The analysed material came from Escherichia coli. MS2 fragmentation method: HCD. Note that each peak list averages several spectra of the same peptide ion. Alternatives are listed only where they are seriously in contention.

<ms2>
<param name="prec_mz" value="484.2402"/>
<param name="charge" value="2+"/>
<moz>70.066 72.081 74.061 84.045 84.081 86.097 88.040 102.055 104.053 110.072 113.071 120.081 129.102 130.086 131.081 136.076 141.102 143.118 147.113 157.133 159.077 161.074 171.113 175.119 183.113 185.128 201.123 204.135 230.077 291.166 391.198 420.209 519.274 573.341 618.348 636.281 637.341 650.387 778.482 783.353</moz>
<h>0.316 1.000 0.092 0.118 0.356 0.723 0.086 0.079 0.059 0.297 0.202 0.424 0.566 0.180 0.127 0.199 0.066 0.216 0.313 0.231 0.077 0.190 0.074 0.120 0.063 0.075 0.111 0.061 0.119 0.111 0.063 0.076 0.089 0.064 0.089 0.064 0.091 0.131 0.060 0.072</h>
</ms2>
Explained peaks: 74.061 [imm(T)] | 84.081 [imm(K-NH3)] | 86.097 [imm(L/I)] | 88.040 [imm(D)] | 120.081 [imm(F)] | 129.102 [y1-H2O] | 130.086 [y1-NH3] | 147.113 [y1] | 157.133 [a2] | 185.128 [b2] | 636.281 [y6] | 783.353 [y7]
Best hit: ALFGDN(deam)TTK 90%
Chemical formula: C42H66N10O16 | Theoretical neutral mass: 966.4658 Da | Taxon: Escherichia coli